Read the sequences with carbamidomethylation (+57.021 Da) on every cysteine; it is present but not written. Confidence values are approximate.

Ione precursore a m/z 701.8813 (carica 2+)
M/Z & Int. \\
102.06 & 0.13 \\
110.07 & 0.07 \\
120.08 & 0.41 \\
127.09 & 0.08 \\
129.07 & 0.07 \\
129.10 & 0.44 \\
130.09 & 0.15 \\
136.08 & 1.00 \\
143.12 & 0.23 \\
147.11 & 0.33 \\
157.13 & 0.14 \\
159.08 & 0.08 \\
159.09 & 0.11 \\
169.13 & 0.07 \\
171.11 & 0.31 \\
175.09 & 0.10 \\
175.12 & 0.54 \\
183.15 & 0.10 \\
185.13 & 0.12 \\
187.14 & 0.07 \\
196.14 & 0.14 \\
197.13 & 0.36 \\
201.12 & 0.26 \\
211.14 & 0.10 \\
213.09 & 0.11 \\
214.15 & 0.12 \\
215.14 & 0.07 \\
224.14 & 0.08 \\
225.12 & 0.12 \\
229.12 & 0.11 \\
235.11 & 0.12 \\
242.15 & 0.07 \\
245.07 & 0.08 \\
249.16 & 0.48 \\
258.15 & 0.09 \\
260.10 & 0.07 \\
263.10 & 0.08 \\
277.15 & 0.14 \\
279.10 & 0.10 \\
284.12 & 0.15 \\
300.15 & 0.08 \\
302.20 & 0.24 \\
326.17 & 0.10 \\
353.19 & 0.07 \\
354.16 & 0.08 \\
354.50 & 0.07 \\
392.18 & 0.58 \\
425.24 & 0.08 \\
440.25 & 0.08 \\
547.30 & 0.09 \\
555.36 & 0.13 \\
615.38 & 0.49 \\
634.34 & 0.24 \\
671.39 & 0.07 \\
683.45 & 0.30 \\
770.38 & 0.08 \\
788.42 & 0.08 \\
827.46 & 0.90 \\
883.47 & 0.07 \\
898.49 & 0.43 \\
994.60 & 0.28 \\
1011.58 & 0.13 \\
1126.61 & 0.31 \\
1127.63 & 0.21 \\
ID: LYDIAPDLVVER
Match probability: 0.99
PTMs: none
Elemental formula: C64H103N15O20
Theoretical neutral mass: 1401.7504 Da
Explained intensity: 51%
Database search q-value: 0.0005
Protein's organism: Phaeodactylum tricornutum
Peak labels: {"102.06": "immonium E", "136.08": "immonium Y", "157.13": "int. IA-28", "175.12": "y_1", "185.13": "int. IA", "201.12": "int. DI-28", "213.09": "int. PD", "229.12": "int. DI", "249.16": "a_2", "277.15": "b_2", "279.10": "int. YD", "284.12": "int. APD", "300.15": "int. DIA", "326.17": "int. PDL", "392.18": "b_3", "425.24": "int. PDLV", "615.38": "y_5", "827.46": "y_7", "898.49": "y_8", "1011.58": "y_9", "1126.61": "y_10"}

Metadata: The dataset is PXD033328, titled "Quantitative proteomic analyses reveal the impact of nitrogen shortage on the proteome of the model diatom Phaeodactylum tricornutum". In terms of species, the sample is from Phaeodactylum tricornutum. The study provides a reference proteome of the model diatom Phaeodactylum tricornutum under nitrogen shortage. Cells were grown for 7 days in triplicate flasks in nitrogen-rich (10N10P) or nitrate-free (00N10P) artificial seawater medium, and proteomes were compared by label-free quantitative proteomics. 20 µg protein stacked in NuPAGE gel, in-gel trypsin digestion, tip-based strong cation exchange into 4 fractions, C18 desalting; nanoLC (Reprosil C18, 140 min gradient) on Q Exactive HF, data-dependent MS/MS. Recorded for this sample: strain: Pt1 CCMP2561; material: cells; time: 7 days. Digestion of the proteins employed trypsin. Spectra were acquired by HCD fragmentation; the instrument was Q Exactive HF.